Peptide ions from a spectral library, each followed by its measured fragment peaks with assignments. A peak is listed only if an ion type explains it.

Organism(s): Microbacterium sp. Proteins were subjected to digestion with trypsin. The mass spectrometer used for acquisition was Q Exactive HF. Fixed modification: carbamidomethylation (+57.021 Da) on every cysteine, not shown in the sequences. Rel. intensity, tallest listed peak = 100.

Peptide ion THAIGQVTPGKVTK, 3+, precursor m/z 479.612
101.072=3 [imm. Q]
129.103=30 [y1-H2O]
130.086=7 [y1-NH3]
147.113=13 [y1]
155.082=4 [int(PG)]
186.087=5 [int(GQ)]
186.123=5 [int(GK)]
201.124=4 [int(VT)]
211.119=4 [a2]
239.113=44 [b2]
248.160=5 [y2]
283.176=22 [int(PGK)]
310.150=28 [b3]
315.202=12 [y6 2+]
347.231=5 [y3]
382.244=25 [int(PGKV)]
384.225=4 [int(TPGK)]
395.240=4 [a4]
423.237=18 [b4]
483.293=19 [int(PGKVT)]
532.346=5 [y5]
580.323=4 [a6]
608.315=70 [b6]
611.386=4 [y6-H2O]
629.398=100 [y6]
707.383=27 [b7]
730.448=18 [y7]
Conf.: almost certain